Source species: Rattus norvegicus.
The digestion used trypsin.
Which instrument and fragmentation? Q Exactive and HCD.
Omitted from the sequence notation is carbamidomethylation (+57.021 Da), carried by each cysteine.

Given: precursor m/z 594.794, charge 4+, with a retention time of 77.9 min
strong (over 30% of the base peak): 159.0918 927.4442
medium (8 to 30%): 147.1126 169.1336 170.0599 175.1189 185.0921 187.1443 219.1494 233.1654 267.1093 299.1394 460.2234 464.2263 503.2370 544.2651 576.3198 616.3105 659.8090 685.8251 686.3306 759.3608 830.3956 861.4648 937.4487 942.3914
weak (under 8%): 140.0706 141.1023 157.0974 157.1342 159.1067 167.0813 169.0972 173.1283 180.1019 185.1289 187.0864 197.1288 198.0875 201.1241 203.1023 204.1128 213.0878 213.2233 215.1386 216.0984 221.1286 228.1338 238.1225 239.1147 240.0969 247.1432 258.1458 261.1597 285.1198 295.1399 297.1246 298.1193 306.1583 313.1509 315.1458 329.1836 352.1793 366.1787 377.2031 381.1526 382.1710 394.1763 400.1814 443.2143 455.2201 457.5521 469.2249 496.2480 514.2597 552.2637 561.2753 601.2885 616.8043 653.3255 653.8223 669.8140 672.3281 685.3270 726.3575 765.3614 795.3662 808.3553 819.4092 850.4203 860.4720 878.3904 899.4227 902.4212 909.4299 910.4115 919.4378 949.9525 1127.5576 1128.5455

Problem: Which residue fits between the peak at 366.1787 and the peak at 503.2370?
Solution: Subtraction gives 137.0583, which matches the residue mass of histidine (H) (137.0589).

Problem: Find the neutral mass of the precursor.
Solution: M = (m/z − 1.00728) × 4 = 2375.147 Da.

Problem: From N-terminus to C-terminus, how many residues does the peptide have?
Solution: Peptide length = 21 residues.

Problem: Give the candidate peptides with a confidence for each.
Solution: HEVHLSFSPSQSLPASQTHMR
Certainty: almost certain

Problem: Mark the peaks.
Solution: 141.1023 int(PA-28), 157.0974 int(SP-28), 167.0813 int(SP-18), 169.0972 int(PA), 173.1283 int(LS-28), 175.1189 y1, 185.0921 int(SP), 198.0875 int(SQ-18), 201.1241 int(LS), 216.0984 int(SQ), 239.1147 a2, 267.1093 b2, 306.1583 y2, 313.1509 b8^3, 329.1836 int(QSL), 352.1793 b6^2, 366.1787 b3, 400.1814 int(SPSQ), 443.2143 y3, 455.2201 y8-18^2, 460.2234 b8-18^2, 464.2263 y8^2, 469.2249 b8^2, 503.2370 b4, 544.2651 y4, 552.2637 b10-18^2, 561.2753 b10^2, 616.3105 b5, 659.8090 b12-18^2, 672.3281 y5, 759.3608 y6, 765.3614 b14-17^2, 830.3956 y7, 850.4203 b7, 909.4299 y8-18, 910.4115 y8-17, 919.4378 b8-18, 927.4442 y8, 937.4487 b8, 1127.5576 y10

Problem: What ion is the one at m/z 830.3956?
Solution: The ion at m/z 830.3956 is y7, corresponding to the last 7 residues (ASQTHMR), charge 1+.

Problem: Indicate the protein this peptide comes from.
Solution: C3 and PZP-like, alpha-2-macroglobulin domain containing 8 (Mug6, A0A8I6AG69), residues 559 to 579.